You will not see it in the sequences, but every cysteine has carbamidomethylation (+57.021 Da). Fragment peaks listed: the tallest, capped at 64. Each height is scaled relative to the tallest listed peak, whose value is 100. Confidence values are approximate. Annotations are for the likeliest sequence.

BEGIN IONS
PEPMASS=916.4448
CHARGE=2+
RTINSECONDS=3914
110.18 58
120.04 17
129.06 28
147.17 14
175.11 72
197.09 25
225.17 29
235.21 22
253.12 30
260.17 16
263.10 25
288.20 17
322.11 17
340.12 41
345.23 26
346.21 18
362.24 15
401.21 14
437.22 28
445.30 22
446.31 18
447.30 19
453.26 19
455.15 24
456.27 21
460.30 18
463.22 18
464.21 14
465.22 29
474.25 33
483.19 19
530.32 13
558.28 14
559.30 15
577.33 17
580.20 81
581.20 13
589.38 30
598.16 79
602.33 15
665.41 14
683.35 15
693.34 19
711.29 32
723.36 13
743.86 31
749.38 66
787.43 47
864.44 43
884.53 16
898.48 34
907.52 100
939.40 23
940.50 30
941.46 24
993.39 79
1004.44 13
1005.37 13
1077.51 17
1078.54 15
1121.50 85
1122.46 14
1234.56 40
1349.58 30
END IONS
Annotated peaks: 175.11 (y1), 288.20 (y2), 401.21 (y3), 602.33 (y5), 749.38 (y6), 864.44 (y7), 993.39 (y8), 1121.50 (y9), 1234.56 (y10), 1349.58 (y11), 743.86 (y12++), 787.43 (y13++), 483.19 (b4), 598.16 (b5), 711.29 (b6), 465.22 (b4-H2O), 580.20 (b5-H2O), 693.34 (b6-H2O), 455.15 (a4), 683.35 (a6), 907.52 (parent-H2O++), 110.18 (immonium H), 120.04 (immonium F), 581.20 (b5-H2O M+1), 1122.46 (y9 M+1)
Best hit: EESHDIKEDFSNLIR
ID confidence: near certain
PTMs: none
Intensity explained: 56%
Bond coverage: 12 of 14

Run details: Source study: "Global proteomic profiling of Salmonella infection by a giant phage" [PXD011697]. In terms of species, the sample is from Salmonella phage SPN3US. The sample: material: cells; medium: M9CA medium with glucose. The digest was prepared with trypsin. Acquisition instrument: Orbitrap Fusion Lumos. The fragment scans are low resolution (about ±0.5 m/z).